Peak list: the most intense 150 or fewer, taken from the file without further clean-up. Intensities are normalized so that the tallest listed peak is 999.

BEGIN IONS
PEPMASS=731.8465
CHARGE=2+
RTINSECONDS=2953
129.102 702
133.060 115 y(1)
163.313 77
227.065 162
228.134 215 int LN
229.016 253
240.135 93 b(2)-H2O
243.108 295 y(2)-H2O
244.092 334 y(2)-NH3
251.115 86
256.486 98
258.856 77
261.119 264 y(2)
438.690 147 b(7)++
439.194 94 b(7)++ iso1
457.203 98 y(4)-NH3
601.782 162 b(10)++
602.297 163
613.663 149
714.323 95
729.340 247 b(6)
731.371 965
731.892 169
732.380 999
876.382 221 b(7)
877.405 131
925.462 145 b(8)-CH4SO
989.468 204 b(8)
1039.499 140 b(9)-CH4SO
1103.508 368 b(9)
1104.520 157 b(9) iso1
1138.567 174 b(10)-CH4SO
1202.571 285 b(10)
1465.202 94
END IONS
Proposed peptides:
- KEVDEQM(+15.99)LNVQN	confident, 99%
Modifications: oxidation on M7 | Chemical formula: C59H99N17O24S | Error: +1.0 ppm | Matched intensity: 47% | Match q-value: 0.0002 | Measured neutral mass: 1461.678 Da | Residues the ladder does not order: K1-Q6

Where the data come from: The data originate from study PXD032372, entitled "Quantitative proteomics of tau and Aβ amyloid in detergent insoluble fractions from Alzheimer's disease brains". In terms of species, the sample is from Homo sapiens. Sample details: material: frontal cortex; clinical group: Alzheimer's disease. Proteolysis: Lys-N. Mass spectrometer: Orbitrap Eclipse. Fragmentation method: HCD.